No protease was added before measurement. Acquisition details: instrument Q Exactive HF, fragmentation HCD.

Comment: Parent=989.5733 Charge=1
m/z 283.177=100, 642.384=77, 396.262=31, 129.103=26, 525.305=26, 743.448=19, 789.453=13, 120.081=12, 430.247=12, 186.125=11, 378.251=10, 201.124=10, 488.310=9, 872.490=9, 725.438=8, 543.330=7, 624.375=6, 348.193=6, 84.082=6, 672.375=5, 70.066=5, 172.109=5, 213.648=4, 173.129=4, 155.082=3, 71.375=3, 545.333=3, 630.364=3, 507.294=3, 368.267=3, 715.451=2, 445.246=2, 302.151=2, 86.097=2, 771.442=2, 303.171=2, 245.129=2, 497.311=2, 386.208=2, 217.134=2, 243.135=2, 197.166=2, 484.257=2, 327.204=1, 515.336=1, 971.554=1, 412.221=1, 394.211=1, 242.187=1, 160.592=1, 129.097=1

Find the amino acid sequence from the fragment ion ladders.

Precursor m/z 989.5733 at 1+ works out to 988.566 Da neutral mass.

y ladder from the C-terminus, baseline water + proton = 19.018:
y 488.310: +469.292 = residues not identified by this step
y 545.333: +57.023 = G
y 642.384: +97.051 = P
y 789.453: +147.069 = F
From the last y ion to the intact peptide (MH+): 200.12 = a gap, perhaps L/I + S, or T + V

b ions in order from the N-terminus, measured from a proton (1.007):
b2 201.124: +200.117 = a gap, perhaps L/I + S, or T + V
b3 348.193: +147.069 = F
b4 445.246: +97.053 = P
b6 630.364: +185.118 = a gap, perhaps G + K
b7 743.448: +113.084 = L/I
b8 872.490: +129.042 = E
What is left from the last b ion to MH+ less water: 99.07 = V

b 630.364 plus y 488.310 differs from the neutral mass plus two protons by 128.09 = K

Sequence with mass gaps: <200.117>FPGKLEV. L = Leu or Ile.

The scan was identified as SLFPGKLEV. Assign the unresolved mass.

- SL: calculated 200.116, observed 200.117
Peptide mass: 988.559 Da (calculated).

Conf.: 0.99
Ion assignments: P immonium (70.066) | K-NH3 immonium (84.082) | L/I immonium (86.097) | F immonium (120.081) | PG internal (155.082) | a2 (173.129) | GK internal (186.125) | b2 (201.124) | FP-CO internal (217.134) | KL internal (242.187) | LE internal (243.135) | FP internal (245.129) | PGK internal (283.177) | FPG internal (302.151) | b3 (348.193) | PGKL internal (396.262) | FPGK internal (430.247) | b4 (445.246) | b5-H2O (484.257) | y4 (488.310) | PGKLE internal (525.305) | y5 (545.333) | y6-H2O (624.375) | b6 (630.364) | y6 (642.384) | a7 (715.451) | b7-H2O (725.438) | b7 (743.448) | y7-H2O (771.442) | y7 (789.453) | b8 (872.490) | prec-H2O (971.554)